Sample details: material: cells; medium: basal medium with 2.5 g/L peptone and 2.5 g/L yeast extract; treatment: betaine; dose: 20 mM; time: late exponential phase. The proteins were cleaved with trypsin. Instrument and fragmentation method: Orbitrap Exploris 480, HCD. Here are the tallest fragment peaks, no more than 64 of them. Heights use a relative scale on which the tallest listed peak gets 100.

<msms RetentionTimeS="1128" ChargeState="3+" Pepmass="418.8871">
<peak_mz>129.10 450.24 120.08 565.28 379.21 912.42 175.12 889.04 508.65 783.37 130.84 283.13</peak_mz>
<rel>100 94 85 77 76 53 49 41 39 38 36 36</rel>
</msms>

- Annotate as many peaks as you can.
  - 175.12: y1
- 379.21: y3
- 450.24: y4
- 565.28: y5
- 783.37: y7
- 912.42: y8
- 120.08: immonium F

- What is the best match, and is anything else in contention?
  LTKEAFDAGFR
Conf.: very high, 99%
Close rivals: n/a

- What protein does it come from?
  CO-methylating acetyl-CoA synthase (cdhC, A0A4P9CC37), residues 415 to 425.

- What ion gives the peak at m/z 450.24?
  Identity of m/z 450.24: y4 - the last 4 residues (AGFR), charge 1+.

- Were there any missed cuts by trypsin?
  1 missed, following K3.